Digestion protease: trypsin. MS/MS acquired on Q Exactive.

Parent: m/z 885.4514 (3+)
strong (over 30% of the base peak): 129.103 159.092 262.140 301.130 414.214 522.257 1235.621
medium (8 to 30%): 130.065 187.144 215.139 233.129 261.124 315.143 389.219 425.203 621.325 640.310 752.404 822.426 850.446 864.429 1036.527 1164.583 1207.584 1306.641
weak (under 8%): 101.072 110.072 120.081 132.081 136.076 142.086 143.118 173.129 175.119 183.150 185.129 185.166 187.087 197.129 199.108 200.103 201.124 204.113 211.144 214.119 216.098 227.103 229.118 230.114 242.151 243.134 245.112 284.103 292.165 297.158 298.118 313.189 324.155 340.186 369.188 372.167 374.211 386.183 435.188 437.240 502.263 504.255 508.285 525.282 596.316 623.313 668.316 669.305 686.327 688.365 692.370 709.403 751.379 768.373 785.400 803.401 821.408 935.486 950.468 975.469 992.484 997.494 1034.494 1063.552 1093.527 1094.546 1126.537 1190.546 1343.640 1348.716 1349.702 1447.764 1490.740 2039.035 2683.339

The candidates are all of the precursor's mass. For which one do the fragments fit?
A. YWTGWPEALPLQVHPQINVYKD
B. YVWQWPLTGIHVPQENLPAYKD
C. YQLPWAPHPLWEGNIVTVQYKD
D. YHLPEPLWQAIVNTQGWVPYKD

(D)
Totals of matched b and y ions: 2 for A, 2 for B, 3 for C and 19 for D.

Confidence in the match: 99%
Peak assignments:
101.07  Imm-Q
110.07  Imm-H
136.08  Imm-Y
159.09  Imm-W
183.15  int. LP-CO
185.13  int. AI
197.13  int. VP
199.11  int. PE-CO
200.10  int. QA
211.14  int. LP
214.12  int. VN
216.10  int. NT
227.10  int. PE
230.11  int. TQ
233.13  int. PY-CO
245.11  y2-NH3+
261.12  int. PY
262.14  y2+
292.17  int. YK
301.13  b2+
313.19  int. QAI
315.14  int. WQ
324.16  int. PEP
340.19  int. LPE
369.19  b6++
372.17  int. QGW
386.18  int. WQA
389.22  int. PYK
414.21  b3+
425.20  y3+
437.24  int. LPEP
522.26  y4+
525.28  int. PLWQ
596.32  int. PLWQA
621.33  y5+
640.31  b5+
709.40  int. PLWQAI
751.38  int. PEPLWQ
850.45  b7+
864.43  y7+
992.48  y8+
1036.53  b8+
1093.53  y9+
1164.58  b9+
1190.55  y10-NH3+
1207.58  y10+
1235.62  b10+
1306.64  y11+
1348.72  b11+
1447.76  b12+